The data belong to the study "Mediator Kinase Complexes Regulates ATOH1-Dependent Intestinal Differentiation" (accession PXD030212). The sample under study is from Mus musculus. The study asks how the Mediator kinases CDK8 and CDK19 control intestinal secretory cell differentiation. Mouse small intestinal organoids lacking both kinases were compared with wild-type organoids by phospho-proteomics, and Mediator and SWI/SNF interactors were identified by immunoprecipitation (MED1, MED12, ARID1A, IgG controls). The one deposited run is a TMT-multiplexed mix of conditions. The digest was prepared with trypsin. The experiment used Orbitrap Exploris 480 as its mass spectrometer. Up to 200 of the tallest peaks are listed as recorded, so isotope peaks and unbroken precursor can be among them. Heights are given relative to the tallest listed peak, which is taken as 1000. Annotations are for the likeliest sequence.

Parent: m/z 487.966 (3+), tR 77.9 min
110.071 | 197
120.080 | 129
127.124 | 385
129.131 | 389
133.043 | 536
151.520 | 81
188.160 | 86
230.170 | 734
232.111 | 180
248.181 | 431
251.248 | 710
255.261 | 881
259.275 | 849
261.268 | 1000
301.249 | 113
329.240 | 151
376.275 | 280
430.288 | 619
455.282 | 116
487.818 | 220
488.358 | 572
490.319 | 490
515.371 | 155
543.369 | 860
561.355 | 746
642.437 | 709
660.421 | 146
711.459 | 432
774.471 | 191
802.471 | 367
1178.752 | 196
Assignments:
reporter: 127.12
reporter: 129.13
Imm-C(cam): 133.04
whole tag: 230.17
a1: 301.25
b1: 329.24
y1: 376.28
b2: 430.29
y2: 490.32
a3: 515.37
b3: 543.37
y3: 561.36
b4: 642.44
y4: 660.42
a5: 774.47
b5: 802.47
Leading candidate: [TMT6plex]-VTIVC[Carbamidomethyl]VANK[TMT6plex]
Match confidence: 0.99
Modified residues: a TMT 6/10/11-plex tag on the N-terminus, carbamidomethylation on C5 and a TMT 6/10/11-plex tag on K9; Calculated monoisotopic mass: 1460.8791 Da; Share of listed intensity explained: 53%; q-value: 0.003; Termini: one end was not made by the enzyme; Residues the ladder does not order: none